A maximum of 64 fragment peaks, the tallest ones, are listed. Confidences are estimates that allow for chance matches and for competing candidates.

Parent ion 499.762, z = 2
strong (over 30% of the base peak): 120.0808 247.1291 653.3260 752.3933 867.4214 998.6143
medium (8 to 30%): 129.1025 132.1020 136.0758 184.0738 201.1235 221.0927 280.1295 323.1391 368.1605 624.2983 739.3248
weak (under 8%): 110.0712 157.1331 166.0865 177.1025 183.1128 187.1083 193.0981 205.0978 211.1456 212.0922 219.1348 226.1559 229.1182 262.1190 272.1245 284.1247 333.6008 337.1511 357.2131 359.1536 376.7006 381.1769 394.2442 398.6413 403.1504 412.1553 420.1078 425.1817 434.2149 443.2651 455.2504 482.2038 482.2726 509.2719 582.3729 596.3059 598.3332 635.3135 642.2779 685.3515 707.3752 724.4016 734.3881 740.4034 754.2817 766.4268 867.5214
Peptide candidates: {"KPPADSGVDL": "confident"}
Molecular formula: C43H71N11O16
Theoretical neutral mass: 997.5080 Da
Cleavages seen: 7 of 9
Species: Homo sapiens
Residues the ladder does not order: K1-P2, P3-A4
Annotation: {"132.10": "y1", "226.16": "b2", "229.12": "y2-H2O", "247.13": "y2", "272.12": "internal-GVD", "284.12": "internal-PAD", "359.15": "internal-DSGV", "376.70": "b8++", "381.18": "internal-PPAD", "394.24": "b4", "434.21": "b9++", "509.27": "b5", "596.31": "b6", "635.31": "b7-H2O", "653.33": "b7", "724.40": "a8", "734.39": "b8-H2O", "752.39": "b8", "867.42": "b9"}

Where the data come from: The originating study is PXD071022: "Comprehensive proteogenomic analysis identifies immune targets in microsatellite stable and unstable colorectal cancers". In terms of species, the sample is from Homo sapiens. Sample conditions: material: primary tumor tissue (colon); clinical group: colorectal adenocarcinoma; extract: HLA class I peptides (W6/32 immunoprecipitation). Which protease was used? None; the peptides were measured undigested. Mass spectrometer used: Orbitrap Ascend.